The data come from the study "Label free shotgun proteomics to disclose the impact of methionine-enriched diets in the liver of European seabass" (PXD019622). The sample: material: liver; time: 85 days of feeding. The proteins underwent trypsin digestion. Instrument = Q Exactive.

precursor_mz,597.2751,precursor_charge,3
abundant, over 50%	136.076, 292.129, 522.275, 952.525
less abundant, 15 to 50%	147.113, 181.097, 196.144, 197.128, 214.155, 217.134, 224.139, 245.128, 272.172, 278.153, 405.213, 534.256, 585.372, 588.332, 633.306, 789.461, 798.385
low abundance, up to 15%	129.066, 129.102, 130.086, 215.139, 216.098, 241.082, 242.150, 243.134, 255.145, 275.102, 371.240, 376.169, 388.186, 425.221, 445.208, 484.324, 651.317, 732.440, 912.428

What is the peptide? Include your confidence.
YQLESQENFEPFMK
Confidence: 99%

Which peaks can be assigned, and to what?
522.275 y4
136.076 imm Y
292.129 b2
214.155 internal-QL-CO
278.153 y2
245.128 internal-PF
405.213 b3
633.306 y5-H2O
798.385 y6
147.113 y1
217.134 internal-PF-CO
534.256 b4
912.428 y7
651.317 y5
425.221 y3
275.102 b2-NH3
129.102 y1-H2O
388.186 b3-NH3
242.150 internal-QL
130.086 y1-NH3
243.134 internal-LE
376.169 internal-PFM
216.098 internal-SQ
215.139 internal-LE-CO